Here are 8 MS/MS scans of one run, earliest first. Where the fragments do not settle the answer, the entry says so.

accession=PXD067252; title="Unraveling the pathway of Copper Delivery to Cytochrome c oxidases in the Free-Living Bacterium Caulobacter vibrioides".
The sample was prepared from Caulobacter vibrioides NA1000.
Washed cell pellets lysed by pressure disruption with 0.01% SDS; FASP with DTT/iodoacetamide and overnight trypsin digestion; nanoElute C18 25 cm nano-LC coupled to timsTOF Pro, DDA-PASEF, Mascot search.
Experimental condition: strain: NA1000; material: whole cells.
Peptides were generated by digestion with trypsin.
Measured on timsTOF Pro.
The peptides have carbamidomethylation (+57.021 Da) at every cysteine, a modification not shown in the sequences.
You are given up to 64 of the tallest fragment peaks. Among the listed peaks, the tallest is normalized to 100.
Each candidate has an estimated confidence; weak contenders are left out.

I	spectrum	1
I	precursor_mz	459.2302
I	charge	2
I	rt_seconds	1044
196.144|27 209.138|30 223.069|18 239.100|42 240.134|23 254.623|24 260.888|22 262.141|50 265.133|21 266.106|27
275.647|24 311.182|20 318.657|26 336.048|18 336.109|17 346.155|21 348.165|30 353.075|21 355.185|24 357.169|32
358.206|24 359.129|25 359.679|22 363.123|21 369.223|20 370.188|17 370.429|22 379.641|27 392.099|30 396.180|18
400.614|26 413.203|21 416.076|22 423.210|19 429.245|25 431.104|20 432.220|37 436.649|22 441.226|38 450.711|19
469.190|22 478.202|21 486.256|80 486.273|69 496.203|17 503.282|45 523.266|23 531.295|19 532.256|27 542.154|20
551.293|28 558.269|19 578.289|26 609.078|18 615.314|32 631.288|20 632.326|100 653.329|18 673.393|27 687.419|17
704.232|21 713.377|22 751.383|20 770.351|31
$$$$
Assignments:
262.141  y2
503.282  y4
632.326  y5
486.256  y4-NH3
713.377  y6-H2O
450.711  precursor-NH3^2
Peptide candidates:
1) EGVEQIDK | very likely, 90%

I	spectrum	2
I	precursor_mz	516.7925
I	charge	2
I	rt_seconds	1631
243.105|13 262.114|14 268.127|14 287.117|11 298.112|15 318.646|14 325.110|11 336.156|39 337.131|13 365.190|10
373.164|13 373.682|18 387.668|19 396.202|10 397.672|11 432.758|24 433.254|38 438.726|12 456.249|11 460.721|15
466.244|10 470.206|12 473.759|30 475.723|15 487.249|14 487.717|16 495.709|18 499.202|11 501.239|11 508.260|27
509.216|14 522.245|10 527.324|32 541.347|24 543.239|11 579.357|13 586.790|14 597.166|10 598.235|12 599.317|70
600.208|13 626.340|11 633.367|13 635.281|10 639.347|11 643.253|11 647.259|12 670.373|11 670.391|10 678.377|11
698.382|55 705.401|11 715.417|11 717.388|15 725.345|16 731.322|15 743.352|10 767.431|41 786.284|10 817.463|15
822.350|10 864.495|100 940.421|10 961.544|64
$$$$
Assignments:
541.347  y5
670.391  y6
767.431  y7
864.495  y8
432.758  y8^2
961.544  y9
Peptide candidates:
1) APPPEVGPLR | near certain, 99%

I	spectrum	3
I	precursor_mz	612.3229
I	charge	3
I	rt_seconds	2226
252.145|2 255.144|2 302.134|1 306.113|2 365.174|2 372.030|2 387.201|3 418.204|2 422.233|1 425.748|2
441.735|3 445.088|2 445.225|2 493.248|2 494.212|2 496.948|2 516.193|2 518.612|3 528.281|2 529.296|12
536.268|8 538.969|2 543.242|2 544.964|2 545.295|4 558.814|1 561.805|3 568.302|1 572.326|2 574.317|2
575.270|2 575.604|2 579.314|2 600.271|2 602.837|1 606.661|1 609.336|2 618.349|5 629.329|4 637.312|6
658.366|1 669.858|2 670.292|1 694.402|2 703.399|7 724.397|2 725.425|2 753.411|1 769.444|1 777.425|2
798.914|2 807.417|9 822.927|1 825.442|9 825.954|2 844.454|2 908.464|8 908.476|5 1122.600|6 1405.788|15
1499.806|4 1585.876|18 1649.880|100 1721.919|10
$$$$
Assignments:
536.268  y4
637.312  y5
807.417  y7
908.464  y8
1122.600  y10
561.805  y10^2
618.349  y11^2
1405.788  y13
703.399  y13^2
1649.880  y15
825.442  y15^2
600.271  b7
609.336  y11-H2O^2
694.402  y13-H2O^2
1585.876  y15-CH4SO
528.281  internal PM(+15.99)GLL
629.329  internal PM(+15.99)GLLT
Peptide candidates:
1) GGAPM(+15.99)GLLTLTGLTSHHR | very likely, 90%

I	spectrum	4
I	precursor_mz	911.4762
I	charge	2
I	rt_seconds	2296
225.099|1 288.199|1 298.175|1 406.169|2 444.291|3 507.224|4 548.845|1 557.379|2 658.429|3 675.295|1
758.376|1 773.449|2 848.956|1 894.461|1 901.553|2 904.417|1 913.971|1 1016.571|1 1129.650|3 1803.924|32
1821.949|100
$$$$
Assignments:
444.291  y4
557.379  y5
658.429  y6
773.449  y7
901.553  y8
1016.571  y9
1129.650  y10
406.169  b3
507.224  b4
225.099  b2-H2O
675.295  b5-H2O
1821.949  precursor
Peptide candidates:
1) QNYTWLDKDTLLVGR | very likely, 90%

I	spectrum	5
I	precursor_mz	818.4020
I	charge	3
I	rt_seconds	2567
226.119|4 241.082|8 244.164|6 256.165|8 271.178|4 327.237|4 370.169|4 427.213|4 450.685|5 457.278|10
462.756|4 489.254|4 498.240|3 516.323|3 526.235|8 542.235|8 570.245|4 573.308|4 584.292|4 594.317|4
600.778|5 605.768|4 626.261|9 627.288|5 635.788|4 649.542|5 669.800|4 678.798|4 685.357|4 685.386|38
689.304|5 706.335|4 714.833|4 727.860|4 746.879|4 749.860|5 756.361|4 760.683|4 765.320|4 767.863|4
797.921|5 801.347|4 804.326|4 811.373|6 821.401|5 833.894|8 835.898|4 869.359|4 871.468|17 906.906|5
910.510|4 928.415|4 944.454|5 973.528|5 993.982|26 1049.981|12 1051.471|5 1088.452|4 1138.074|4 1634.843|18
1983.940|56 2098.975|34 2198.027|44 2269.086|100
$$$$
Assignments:
244.164  y2
457.278  y5
685.386  y7
871.468  y8
833.894  y15^2
1983.940  y18
2098.975  y19
1049.981  y19^2
2198.027  y20
2269.086  y21
256.165  b3
756.361  y14-H2O^2
906.906  y16-NH3^2
489.254  b10-H2O^2
689.304  internal PGYHAY
Peptide candidates:
1) AIAVDPGYHAYGGFYWLDAAAPK | very likely, 90%

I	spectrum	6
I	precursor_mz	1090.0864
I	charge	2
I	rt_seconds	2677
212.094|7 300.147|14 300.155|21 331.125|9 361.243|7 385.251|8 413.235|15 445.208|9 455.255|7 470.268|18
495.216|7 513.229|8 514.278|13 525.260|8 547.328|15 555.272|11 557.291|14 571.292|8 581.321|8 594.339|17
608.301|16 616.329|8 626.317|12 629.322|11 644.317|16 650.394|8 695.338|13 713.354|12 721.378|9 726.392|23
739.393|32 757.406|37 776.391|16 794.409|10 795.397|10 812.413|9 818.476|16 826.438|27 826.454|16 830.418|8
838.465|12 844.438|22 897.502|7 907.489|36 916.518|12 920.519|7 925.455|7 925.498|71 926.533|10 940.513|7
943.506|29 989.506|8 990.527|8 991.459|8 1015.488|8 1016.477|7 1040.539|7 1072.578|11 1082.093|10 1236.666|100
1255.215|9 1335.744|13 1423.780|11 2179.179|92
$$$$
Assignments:
361.243  y3
547.328  y4
818.476  y7
1236.666  y11
1335.744  y12
940.513  y18^2
300.155  b3
413.235  b4
470.268  b5
557.291  b6
644.317  b7
757.406  b8
844.438  b9
943.506  b10
989.506  y19-NH3^2
626.317  b7-H2O
739.393  b8-H2O
826.438  b9-H2O
925.498  b10-H2O
616.329  a7
Peptide candidates:
1) IADIGSSISVPGYTGTIWLTK | near certain, 99%

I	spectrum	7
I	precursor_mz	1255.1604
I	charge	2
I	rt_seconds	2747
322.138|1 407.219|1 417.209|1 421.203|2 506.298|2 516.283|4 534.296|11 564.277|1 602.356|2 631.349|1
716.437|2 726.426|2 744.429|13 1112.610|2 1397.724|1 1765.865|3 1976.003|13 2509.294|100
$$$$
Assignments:
1397.724  y13
1765.865  y17
1976.003  y19
534.296  b5
631.349  b6
744.429  b7
1112.610  b11
417.209  b4-H2O
516.283  b5-H2O
726.426  b7-H2O
506.298  a5
716.437  a7
Peptide candidates:
1) LGTYVPIPGVDPTAFASLFSQNSK | toss-up, 60%

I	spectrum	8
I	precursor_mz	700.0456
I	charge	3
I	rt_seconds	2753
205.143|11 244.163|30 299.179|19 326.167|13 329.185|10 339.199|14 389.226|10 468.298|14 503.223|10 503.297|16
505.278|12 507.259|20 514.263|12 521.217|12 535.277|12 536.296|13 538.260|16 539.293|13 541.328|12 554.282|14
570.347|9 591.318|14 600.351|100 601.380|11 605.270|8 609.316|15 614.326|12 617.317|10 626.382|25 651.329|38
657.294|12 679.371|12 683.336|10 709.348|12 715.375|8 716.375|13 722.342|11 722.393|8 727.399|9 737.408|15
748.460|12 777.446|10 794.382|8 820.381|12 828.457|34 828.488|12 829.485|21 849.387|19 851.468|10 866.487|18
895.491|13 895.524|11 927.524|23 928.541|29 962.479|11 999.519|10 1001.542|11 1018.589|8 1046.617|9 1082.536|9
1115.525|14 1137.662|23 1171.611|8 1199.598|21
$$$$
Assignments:
503.297  y4
600.351  y5
715.375  y6
828.457  y7
927.524  y8
1137.662  y10
1171.611  b10
326.167  internal PDL
651.329  internal PDPDLL
Peptide candidates:
1) YFPDPDLLPLVLDPAWVK | very likely, 90%